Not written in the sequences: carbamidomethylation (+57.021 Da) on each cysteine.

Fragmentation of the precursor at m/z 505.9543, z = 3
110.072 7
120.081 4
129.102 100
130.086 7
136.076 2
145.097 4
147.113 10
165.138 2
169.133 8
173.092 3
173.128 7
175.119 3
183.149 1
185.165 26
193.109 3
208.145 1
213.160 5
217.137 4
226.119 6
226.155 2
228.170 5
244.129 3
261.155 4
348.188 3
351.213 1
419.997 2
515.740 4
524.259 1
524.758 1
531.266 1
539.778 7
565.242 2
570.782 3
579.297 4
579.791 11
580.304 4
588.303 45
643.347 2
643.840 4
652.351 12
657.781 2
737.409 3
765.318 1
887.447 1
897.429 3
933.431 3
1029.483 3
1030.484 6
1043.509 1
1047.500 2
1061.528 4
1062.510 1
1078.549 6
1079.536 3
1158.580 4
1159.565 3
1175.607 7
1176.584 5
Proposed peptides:
* IVKPPRLFGCSNK, 99%
Mods: only the fixed ones; Chemical formula: C68H114N20O17S; Theoretical neutral mass: 1514.8392 Da; Precursor mass error: +1.3 ppm; Bonds covered: 7 of 12; Protein: Gelsolin (LOC106584171, A0A1S3PAL0); Position in protein: 604-616; Organism: Salmo salar; Observed mass: 1514.841 Da; Residues the ladder does not order: I1-V2, P5-F8, G9-C10
Labelled peaks: immonium F at 120.081, y(1)-H2O at 129.102, y(1)-NH3 at 130.086, y(1) at 147.113, a(2) at 185.165, b(2) at 213.160, int KP at 226.155, int VK at 228.170, y(2)-NH3 at 244.129, y(2) at 261.155, y(3) at 348.188, int PPR at 351.213, y(9)-NH3^2 at 531.266, y(9)^2 at 539.778, y(5) at 565.242, y(10)-H2O^2 at 579.297, y(10)-NH3^2 at 579.791, y(10)^2 at 588.303, y(11)-H2O^2 at 643.347, y(11)-NH3^2 at 643.840, y(11)^2 at 652.351, y(9)-NH3 at 1061.528, y(9) at 1078.549, y(10)-NH3 at 1158.580, y(10) at 1175.607

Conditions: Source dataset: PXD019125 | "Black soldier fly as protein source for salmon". The sample comes from Salmo salar. Conditions of this sample: material: skin mucus; time: 7 weeks of feeding. Cleaved with trypsin. Instrument = Q Exactive; fragmentation = HCD.